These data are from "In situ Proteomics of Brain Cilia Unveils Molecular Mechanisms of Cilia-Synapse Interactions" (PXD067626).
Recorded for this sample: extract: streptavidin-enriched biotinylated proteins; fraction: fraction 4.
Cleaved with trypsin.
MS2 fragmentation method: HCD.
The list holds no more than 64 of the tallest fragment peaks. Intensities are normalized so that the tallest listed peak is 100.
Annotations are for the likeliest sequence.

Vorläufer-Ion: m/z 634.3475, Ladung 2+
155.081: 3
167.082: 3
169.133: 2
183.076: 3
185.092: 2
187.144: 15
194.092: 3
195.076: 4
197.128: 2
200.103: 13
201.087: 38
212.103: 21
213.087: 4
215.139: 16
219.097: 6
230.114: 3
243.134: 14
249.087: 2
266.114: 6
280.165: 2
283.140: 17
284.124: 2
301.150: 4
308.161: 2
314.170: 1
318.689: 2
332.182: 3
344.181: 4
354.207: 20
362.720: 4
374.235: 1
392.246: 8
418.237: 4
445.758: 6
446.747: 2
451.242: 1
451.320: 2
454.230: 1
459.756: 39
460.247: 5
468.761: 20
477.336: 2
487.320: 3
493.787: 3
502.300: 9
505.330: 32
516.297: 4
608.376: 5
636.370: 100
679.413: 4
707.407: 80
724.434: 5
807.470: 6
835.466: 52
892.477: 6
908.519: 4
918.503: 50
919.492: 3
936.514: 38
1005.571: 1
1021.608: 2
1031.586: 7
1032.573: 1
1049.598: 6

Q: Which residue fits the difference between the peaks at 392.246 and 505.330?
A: Gap of 113.084 observed, consistent with residue mass 113.084 for leucine or isoleucine (L/I).

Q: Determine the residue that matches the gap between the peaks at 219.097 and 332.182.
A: With a residue mass of 113.084, leucine or isoleucine (L/I) matches the gap of 113.085.

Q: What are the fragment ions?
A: internal TL-CO 187.144, internal TL-H2O 197.128, internal AQ 200.103, y2-H2O 201.087, internal QT-H2O 212.103, internal TL 215.139, y2 219.097, internal QT 230.114, internal LE 243.134, internal AQT-H2O 283.140, internal AQT 301.150, y3-H2O 314.170, y3 332.182, internal TLE 344.181, b1 392.246, a2 477.336, b2-H2O 487.320, b2 505.330, a3 608.376, b3 636.370, a4 679.413, b4 707.407, a5 807.470, b5 835.466, a6 908.519, b6-H2O 918.503, b6-NH3 919.492, b6 936.514, a7 1021.608, b7-H2O 1031.586, b7-NH3 1032.573, b7 1049.598

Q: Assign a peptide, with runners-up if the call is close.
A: [TMTpro]-SLMAQTLEA (firm)